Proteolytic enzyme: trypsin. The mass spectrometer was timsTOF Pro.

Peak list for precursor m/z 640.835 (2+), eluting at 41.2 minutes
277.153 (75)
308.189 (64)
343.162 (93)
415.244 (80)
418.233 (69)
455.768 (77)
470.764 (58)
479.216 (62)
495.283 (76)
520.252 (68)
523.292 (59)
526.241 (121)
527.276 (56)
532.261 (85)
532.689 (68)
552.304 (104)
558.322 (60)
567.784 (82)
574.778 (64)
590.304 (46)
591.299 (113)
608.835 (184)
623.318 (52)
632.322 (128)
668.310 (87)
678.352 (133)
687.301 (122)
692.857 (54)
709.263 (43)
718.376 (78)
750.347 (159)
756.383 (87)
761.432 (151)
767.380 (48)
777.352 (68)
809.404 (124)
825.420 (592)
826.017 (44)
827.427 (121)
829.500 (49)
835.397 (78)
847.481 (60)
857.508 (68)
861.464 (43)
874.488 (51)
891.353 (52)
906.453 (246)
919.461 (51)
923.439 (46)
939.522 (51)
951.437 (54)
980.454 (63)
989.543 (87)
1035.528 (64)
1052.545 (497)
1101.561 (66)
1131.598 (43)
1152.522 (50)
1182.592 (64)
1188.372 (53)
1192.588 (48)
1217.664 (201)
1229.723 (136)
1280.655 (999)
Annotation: y3 +DRK at 418.233; y5 +M[Oxidation]L at 678.352; y6 +F at 825.420; y8 +NI at 1052.545; y9^2 +E at 591.299; b3 +VEN at 343.162; b6 +IFM[Oxidation] at 750.347; b9^2 +LDR at 567.784; y8-NH3 at 1035.528; precursor-CH4SO^2 at 608.835; precursor-NH3^2 at 632.322; precursor at 1280.655
Best match: VENIFM[Oxidation]LDRK
ID confidence: 99%
Modified residues: oxidation on M6 | Chemical formula: C56H93N15O17S | Share of listed intensity explained: 44% | Backbone bonds with an ion: 8 of 9 | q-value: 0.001 | Order not fixed by the main ion series: D8-R9